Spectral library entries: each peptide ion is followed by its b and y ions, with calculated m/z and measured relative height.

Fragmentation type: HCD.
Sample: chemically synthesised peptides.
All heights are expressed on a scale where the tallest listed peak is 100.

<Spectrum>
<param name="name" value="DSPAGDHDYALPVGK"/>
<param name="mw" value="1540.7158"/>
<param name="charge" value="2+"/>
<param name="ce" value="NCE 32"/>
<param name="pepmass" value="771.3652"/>
<mz>147.113 203.066 204.134 300.119 303.203 371.156 400.255 428.178 500.267 513.340 515.199 571.741 584.377 586.291 620.267 621.809 670.336 680.263 713.852 747.440 795.290 862.467 958.354 999.526 1029.391 1142.475 1171.574 1239.528 1242.611 1338.596 1339.664 1395.618</mz>
<intensity>8 2 66 3 12 2 100 2 6 9 2 2 4 10 2 5 58 7 14 6 10 6 11 8 32 38 7 2 5 4 3 1</intensity>
<ann>"y1+" "b2+" "y2+" "b3+" "y3+" "b4+" "y4+" "b5+" "y9++" "y5+" "b10++" "b11++" "y6+" "y11++" "b12++" "y12++" "y13++" "b7+" "y14++" "y7+" "b8+" "y8+" "b9+" "y9+" "b10+" "b11+" "y11+" "b12+" "y12+" "b13+" "y13+" "b14+"</ann>
</Spectrum>

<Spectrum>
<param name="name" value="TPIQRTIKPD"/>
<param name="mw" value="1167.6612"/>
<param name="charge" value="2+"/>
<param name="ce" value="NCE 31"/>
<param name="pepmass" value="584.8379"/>
<mz>199.108 231.098 312.192 359.193 469.793 485.788 518.319 534.314 596.352 697.399 729.425 810.483 857.484 938.578 970.568</mz>
<intensity>4 100 2 8 14 5 11 19 2 2 2 12 5 62 5</intensity>
<ann>"b2+" "y2+" "b3+" "y3+" "b8++" "y8++" "b9++" "y9++" "b5+" "b6+" "y6+" "b7+" "y7+" "b8+" "y8+"</ann>
</Spectrum>

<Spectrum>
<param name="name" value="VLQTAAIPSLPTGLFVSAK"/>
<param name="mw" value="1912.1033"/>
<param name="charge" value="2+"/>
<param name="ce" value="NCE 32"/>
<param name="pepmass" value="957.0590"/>
<mz>147.113 213.160 218.150 305.182 341.218 404.250 442.266 513.303 551.319 584.340 664.403 697.424 721.424 822.472 919.525 1032.609 1119.641 1216.694 1329.778 1400.815 1471.852 1572.900</mz>
<intensity>1 7 1 5 14 4 3 7 12 22 3 4 6 1 32 5 4 100 10 8 2 2</intensity>
<ann>"y1+" "b2+" "y2+" "y3+" "b3+" "y4+" "b4+" "b5+" "y5+" "b6+" "y6+" "b7+" "y7+" "y8+" "y9+" "y10+" "y11+" "y12+" "y13+" "y14+" "y15+" "y16+"</ann>
</Spectrum>

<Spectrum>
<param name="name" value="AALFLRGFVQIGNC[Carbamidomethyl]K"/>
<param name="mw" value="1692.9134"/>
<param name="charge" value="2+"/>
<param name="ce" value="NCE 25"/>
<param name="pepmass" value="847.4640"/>
<mz>147.113 256.166 307.143 421.186 478.208 591.292 608.864 672.419 719.350 719.885 774.411 776.427 818.419 876.509 975.577 1022.509 1103.636 1178.610 1216.720 1273.742 1387.784 1547.815</mz>
<intensity>12 14 40 27 100 59 8 26 28 14 25 15 15 25 63 14 75 9 96 23 34 7</intensity>
<ann>"y1+" "b3+" "y2+" "y3+" "y4+" "y5+" "b11++" "b6+" "y6+" "y12++" "b14++" "y13++" "y7+" "b8+" "b9+" "y9+" "b10+" "y10+" "b11+" "b12+" "b13+" "b14+"</ann>
</Spectrum>

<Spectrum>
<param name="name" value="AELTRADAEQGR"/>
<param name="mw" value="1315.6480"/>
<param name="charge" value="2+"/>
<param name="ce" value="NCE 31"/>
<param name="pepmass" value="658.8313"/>
<mz>175.119 201.087 232.140 314.171 360.199 415.219 502.249 558.791 560.279 571.320 642.357 675.306 746.343 757.384 828.421 957.464 1085.522 1142.544</mz>
<intensity>17 22 8 10 48 4 4 100 92 11 5 16 28 86 7 39 11 12</intensity>
<ann>"y1+" "b2+" "y2+" "b3+" "y3+" "b4+" "y9++" "y10++" "y5+" "b5+" "b6+" "y6+" "y7+" "b7+" "b8+" "b9+" "b10+" "b11+"</ann>
</Spectrum>

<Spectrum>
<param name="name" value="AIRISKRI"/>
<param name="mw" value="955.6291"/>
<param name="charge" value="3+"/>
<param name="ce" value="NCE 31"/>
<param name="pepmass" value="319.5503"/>
<mz>132.102 171.118 271.176 288.203 341.230 386.761 416.298 443.303 454.314 503.330 616.414</mz>
<intensity>2 3 5 7 11 100 10 41 2 22 10</intensity>
<ann>"y1+" "b3++" "b5++" "y2+" "b3+" "y6++" "y3+" "y7++" "b4+" "y4+" "y5+"</ann>
</Spectrum>

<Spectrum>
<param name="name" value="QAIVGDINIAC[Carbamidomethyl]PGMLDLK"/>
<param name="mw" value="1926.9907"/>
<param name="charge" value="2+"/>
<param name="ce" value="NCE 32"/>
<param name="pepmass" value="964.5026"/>
<mz>147.113 200.103 260.197 313.187 375.224 412.255 469.277 488.308 584.304 619.348 676.370 697.388 773.423 808.413 811.431 924.515 933.453 995.552 1004.490 1117.574 1231.617 1344.701 1459.728 1516.750 1615.818 1728.902</mz>
<intensity>8 62 18 91 14 10 2 14 13 6 5 4 100 1 4 3 31 1 48 12 27 10 6 24 15 2</intensity>
<ann>"y1+" "b2+" "y2+" "b3+" "y3+" "b4+" "b5+" "y4+" "b6+" "y5+" "y6+" "b7+" "y7+" "y15++" "b8+" "b9+" "y8+" "b10+" "y9+" "y10+" "y11+" "y12+" "y13+" "y14+" "y15+" "y16+"</ann>
</Spectrum>

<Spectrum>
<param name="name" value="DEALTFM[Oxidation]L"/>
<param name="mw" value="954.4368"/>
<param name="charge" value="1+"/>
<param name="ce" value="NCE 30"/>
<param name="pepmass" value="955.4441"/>
<mz>245.077 279.137 316.114 426.206 429.198 527.253 530.246 677.314</mz>
<intensity>47 96 100 42 11 11 25 7</intensity>
<ann>"b2+" "y2+" "b3+" "y3+" "b4+" "y4+" "b5+" "b6+"</ann>
</Spectrum>

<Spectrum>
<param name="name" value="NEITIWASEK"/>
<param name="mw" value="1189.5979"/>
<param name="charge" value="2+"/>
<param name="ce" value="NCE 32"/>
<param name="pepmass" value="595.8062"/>
<mz>147.113 244.093 276.155 357.177 363.187 434.225 458.225 620.304 733.388 834.436 947.520 1076.562</mz>
<intensity>6 95 4 29 25 27 6 64 30 100 65 3</intensity>
<ann>"y1+" "b2+" "y2+" "b3+" "y3+" "y4+" "b4+" "y5+" "y6+" "y7+" "y8+" "y9+"</ann>
</Spectrum>

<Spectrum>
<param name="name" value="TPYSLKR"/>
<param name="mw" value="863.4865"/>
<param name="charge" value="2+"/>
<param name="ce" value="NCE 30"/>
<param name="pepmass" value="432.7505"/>
<mz>175.119 199.108 303.214 333.700 362.171 382.227 416.298 449.203 503.330 666.393 763.446</mz>
<intensity>12 12 3 17 3 100 7 1 45 60 15</intensity>
<ann>"y1+" "b2+" "y2+" "y5++" "b3+" "y6++" "y3+" "b4+" "y4+" "y5+" "y6+"</ann>
</Spectrum>

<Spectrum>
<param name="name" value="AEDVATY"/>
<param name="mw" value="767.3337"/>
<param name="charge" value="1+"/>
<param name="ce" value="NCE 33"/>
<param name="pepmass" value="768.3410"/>
<mz>182.081 201.087 283.129 316.114 415.182 486.219 587.267</mz>
<intensity>8 24 12 100 17 6 3</intensity>
<ann>"y1+" "b2+" "y2+" "b3+" "b4+" "b5+" "b6+"</ann>
</Spectrum>

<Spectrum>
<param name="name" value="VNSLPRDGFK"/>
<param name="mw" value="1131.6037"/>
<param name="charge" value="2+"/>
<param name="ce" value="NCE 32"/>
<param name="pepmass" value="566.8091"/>
<mz>147.113 214.119 294.181 301.151 351.203 360.195 416.737 460.253 466.230 517.275 622.331 719.383 782.416 832.468 839.437 919.500 986.505 1033.542</mz>
<intensity>22 31 3 33 19 4 3 12 3 40 3 100 16 17 5 70 14 29</intensity>
<ann>"y1+" "b2+" "y2+" "b3+" "y3+" "y6++" "y7++" "y8++" "y4+" "y9++" "y5+" "y6+" "b7+" "y7+" "b8+" "y8+" "b9+" "y9+"</ann>
</Spectrum>